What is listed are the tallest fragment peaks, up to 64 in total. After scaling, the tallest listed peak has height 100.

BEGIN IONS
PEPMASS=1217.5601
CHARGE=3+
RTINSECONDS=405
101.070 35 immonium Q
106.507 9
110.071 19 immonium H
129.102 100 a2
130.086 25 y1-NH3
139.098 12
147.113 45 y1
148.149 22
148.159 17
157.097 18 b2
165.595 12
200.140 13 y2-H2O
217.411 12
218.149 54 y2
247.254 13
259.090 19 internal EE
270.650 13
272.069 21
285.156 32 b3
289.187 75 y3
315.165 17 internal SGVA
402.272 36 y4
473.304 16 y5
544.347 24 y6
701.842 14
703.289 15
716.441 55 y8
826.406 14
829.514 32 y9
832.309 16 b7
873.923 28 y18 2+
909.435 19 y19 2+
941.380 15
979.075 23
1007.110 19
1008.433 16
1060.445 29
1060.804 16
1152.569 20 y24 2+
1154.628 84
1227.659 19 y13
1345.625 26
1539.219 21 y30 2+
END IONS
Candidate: GVQC[+57.0215]EEEEEEKKDSGVASTEDSSSSHITAAAIAAK, 0.45; else GVQC[+57.0215]EEEEEEKKDSGVASTEDSSSSHITAAALAAK, 0.45
Leucine and isoleucine cannot be told apart here.
Observed mass: 3649.658 Da

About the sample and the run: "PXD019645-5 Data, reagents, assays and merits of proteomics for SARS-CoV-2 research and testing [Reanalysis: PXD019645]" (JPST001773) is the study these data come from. The digestion used trypsin. The instrument was Orbitrap Fusion Lumos.